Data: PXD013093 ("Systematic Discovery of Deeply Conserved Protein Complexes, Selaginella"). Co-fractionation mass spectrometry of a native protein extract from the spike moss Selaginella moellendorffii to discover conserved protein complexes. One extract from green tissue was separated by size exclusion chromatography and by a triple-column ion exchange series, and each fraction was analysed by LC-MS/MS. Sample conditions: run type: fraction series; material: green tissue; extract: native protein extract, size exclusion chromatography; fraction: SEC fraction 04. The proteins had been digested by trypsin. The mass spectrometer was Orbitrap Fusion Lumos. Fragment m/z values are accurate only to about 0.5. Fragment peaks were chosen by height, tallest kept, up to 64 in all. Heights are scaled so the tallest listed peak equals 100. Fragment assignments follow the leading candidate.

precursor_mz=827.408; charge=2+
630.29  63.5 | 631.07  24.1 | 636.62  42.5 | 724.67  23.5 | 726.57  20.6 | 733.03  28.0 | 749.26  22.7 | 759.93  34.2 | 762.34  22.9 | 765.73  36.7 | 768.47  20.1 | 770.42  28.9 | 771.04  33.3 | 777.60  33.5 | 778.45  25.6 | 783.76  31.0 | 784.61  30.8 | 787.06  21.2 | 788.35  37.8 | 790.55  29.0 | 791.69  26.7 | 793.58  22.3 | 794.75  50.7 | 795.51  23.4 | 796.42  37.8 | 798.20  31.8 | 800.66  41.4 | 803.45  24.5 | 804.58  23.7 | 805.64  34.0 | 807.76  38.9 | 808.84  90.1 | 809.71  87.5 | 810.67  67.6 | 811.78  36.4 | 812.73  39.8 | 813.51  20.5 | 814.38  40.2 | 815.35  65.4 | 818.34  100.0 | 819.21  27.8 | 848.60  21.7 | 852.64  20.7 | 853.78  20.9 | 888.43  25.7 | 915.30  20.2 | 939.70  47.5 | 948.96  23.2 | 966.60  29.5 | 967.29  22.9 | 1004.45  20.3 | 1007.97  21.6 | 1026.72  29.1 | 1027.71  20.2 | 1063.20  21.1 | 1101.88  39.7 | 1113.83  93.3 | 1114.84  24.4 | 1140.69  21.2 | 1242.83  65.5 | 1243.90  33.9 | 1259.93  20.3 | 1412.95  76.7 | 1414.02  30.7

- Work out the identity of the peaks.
  636.62 → y5
765.73 → y6
852.64 → y7
939.70 → y8
1026.72 → y9
1113.83 → y10
1242.83 → y11
1412.95 → y13
771.04 → y14++
1027.71 → y9 M+1
1114.84 → y10 M+1
1243.90 → y11 M+1
1414.02 → y13 M+1

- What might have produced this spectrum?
  LQGLESSSSEFNVTR (confidence 99%)

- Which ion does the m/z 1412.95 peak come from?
  At m/z 1412.95 the ion is y13, which denotes the last 13 residues (GLESSSSEFNVTR), charge 1+.